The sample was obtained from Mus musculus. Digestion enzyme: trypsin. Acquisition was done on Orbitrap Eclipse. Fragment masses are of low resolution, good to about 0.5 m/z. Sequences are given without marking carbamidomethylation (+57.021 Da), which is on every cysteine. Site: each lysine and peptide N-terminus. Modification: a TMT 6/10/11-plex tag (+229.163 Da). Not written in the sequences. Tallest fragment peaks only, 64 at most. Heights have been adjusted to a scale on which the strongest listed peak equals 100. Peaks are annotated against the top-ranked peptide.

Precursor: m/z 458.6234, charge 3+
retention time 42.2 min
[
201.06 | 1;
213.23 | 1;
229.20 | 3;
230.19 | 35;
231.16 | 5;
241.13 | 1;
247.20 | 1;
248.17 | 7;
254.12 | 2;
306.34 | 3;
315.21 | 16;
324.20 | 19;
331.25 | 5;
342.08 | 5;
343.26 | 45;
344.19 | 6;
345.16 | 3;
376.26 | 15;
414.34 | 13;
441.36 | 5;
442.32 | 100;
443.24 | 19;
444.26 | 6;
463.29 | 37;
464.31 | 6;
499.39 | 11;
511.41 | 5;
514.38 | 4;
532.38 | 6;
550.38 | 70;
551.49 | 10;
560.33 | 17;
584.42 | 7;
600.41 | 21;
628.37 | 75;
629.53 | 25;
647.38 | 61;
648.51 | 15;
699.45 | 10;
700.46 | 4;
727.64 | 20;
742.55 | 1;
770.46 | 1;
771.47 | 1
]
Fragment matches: 376.26 = y(1), 463.29 = y(2), 550.38 = y(3), 647.38 = y(4), 324.20 = y(4)^2, 343.26 = b(1), 442.32 = b(2), 628.37 = b(3), 532.38 = y(3)-H2O, 414.34 = a(2), 600.41 = a(3), 315.21 = a(1) or y(4)-H2O^2, 443.24 = b(2) iso1, 464.31 = y(2) iso1, 551.49 = y(3) iso1, 629.53 = b(3) iso1, 648.51 = y(4) iso1
What it could be: {"LVWVPSSK": "99%"}
Mods: only the fixed ones
Share of listed intensity explained: 76%
Backbone bonds with an ion: 7 of 7
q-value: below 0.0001
Observed mass: 1372.848 Da
Residues the ladder does not order: none